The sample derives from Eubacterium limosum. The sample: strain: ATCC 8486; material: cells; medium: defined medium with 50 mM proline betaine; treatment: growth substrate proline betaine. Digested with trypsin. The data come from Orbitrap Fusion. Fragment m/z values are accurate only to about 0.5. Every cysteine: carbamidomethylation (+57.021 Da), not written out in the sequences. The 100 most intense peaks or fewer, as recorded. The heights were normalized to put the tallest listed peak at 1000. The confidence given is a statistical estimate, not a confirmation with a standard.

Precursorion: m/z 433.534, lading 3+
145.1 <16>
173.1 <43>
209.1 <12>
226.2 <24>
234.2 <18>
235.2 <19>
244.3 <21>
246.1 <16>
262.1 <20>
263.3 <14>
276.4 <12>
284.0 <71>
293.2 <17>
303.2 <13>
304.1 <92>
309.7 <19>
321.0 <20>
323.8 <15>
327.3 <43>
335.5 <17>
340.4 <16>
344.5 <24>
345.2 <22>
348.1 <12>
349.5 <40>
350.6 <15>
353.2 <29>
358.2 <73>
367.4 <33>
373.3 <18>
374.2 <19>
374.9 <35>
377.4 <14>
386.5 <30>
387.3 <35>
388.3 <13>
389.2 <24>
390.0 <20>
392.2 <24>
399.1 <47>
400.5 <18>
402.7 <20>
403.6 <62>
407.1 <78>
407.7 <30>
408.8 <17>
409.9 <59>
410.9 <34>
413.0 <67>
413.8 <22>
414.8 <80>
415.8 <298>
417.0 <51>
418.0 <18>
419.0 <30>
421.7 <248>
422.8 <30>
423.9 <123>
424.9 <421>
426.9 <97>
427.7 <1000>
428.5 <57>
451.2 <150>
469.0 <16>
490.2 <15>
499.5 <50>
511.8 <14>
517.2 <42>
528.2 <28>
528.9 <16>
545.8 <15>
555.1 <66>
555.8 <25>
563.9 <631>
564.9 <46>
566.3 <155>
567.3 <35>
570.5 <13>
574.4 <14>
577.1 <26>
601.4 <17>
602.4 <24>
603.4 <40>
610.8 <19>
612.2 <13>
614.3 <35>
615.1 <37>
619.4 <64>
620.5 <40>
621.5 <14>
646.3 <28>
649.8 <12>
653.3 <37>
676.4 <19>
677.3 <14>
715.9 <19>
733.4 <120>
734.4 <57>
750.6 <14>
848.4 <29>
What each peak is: parent-H2O 3+ 427.7, y9 2+ 563.9, b8 2+ 424.9, b8-H2O 2+ 415.8, y4 566.3, y3 451.2, b7 733.4, y2 304.1, b7 isotope 734.4, b2 173.1, y5 653.3, y4 isotope 567.3, b8 848.4, b6 646.3
Rank 1: ATEKDTSDFER [99%]
Monoisotopic mass: 1297.5786 Da; Matched intensity: 52%; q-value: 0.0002; Source protein: Stage 0 sporulation protein (B2M23_02990, A0AAC9QRZ4); Position in protein: 68-78; Species: Eubacterium limosum